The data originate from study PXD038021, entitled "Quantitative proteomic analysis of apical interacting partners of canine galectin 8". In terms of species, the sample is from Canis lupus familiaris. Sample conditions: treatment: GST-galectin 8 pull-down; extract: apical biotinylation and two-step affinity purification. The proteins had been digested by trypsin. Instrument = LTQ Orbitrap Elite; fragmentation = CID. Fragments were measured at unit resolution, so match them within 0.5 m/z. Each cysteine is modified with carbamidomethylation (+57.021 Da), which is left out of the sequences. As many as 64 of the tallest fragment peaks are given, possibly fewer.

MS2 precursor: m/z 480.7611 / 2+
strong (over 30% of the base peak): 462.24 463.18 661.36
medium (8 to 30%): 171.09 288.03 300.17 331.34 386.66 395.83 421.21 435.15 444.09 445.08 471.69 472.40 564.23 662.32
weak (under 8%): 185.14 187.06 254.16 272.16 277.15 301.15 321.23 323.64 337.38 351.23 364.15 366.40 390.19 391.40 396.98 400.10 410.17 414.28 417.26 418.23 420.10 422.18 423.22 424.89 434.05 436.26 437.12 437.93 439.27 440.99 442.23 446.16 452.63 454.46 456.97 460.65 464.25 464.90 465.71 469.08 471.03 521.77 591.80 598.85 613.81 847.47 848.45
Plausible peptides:
- LGEPFELR, 99%
Formula: C44H69N11O13
Precursor error: +0.0 ppm
Matched intensity: 43%
Backbone bonds with an ion: 6 of 7
Order not shown by the fragments: L7-R8
Ions assigned: y5 = 661.36; b3 = 300.17; y5 M+1 = 662.32; prec-H2O++ = 471.69; y5++ = 331.34; b2 = 171.09; y6++ = 395.83; y2 = 288.03; y4 = 564.23; y6-H2O++ = 386.66; y3 = 417.26; a3 = 272.16; y7 = 847.47